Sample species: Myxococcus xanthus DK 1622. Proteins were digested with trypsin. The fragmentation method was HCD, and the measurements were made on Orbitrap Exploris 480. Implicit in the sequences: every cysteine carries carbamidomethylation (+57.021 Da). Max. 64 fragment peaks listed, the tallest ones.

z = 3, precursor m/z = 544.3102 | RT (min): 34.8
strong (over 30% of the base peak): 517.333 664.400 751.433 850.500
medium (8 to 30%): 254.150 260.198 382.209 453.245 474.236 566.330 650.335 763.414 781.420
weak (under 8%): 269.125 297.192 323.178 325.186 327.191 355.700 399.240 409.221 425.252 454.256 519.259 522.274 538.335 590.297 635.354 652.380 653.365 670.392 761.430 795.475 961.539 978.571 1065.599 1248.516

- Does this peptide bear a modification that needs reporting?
  No, there is none to report.

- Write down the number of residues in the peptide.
  Residues: 17.

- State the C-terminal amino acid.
  The residue is lysine (K).

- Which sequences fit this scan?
  GPVAGALSQVSFGSLLK, 99%

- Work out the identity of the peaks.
  751.433 (y7) | 850.500 (y8) | 517.333 (y5) | 664.400 (y6) | 453.245 (b6) | 781.420 (b9) | 566.330 (b7) | 254.150 (b3) | 382.209 (b5) | 260.198 (y2) | 763.414 (b9-18) | 635.354 (b8-18) | 961.539 (y9-17) | 978.571 (y9) | 325.186 (b4) | 1065.599 (y10) | 425.252 (a6) | 297.192 (a4) | 538.335 (a7) | 653.365 (b8)

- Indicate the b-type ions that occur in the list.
  b3, b4, b5, b6, b7, b8 and b9.

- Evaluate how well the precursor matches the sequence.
  Theory gives m/z 544.3103; the error is then -0.1 ppm.